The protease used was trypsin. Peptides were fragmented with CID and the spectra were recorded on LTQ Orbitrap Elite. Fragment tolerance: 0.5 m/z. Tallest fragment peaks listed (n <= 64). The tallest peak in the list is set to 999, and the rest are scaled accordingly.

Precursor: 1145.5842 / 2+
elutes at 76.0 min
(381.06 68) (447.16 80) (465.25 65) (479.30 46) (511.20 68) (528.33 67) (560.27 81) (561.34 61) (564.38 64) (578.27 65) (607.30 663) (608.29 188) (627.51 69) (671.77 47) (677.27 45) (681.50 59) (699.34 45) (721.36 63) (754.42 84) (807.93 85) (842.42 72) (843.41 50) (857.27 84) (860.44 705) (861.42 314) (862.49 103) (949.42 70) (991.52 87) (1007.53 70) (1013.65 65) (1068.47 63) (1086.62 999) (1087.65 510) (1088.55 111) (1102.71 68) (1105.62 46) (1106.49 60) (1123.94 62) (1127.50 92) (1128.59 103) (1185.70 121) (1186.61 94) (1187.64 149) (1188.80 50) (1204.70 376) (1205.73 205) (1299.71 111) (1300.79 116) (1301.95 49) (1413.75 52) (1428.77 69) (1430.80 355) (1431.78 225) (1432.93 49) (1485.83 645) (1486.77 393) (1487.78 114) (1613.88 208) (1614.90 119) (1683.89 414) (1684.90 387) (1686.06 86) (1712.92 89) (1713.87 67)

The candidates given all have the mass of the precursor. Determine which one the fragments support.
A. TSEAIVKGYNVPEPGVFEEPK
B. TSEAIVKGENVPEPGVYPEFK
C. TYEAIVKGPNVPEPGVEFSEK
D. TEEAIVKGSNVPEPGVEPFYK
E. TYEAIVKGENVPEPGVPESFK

E fits best. A count of matched b and y ions gives 5 for A, 3 for B, 12 for C, 3 for D and 24 for E.

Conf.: 99%
Assignments:
447.16,b4-H2O
465.25,b4
560.27,b5-H2O
578.27,b5
607.30,y5
608.29,y5 isotope
677.27,b6
857.27,y16++
860.44,y8
861.42,y8 isotope
862.49,b8
991.52,b9
1013.65,y19++
1086.62,y10
1087.65,y10 isotope
1105.62,b10
1185.70,y11
1186.61,y11 isotope
1187.64,b11-NH3
1188.80,b11-NH3 isotope
1204.70,b11
1205.73,b11 isotope
1299.71,y12
1413.75,b13-NH3
1428.77,y13
1430.80,b13
1431.78,b13 isotope
1485.83,y14
1486.77,y14 isotope
1613.88,y15
1614.90,y15 isotope
1683.89,b16
1684.90,b16 isotope
1712.92,y16
1713.87,y16 isotope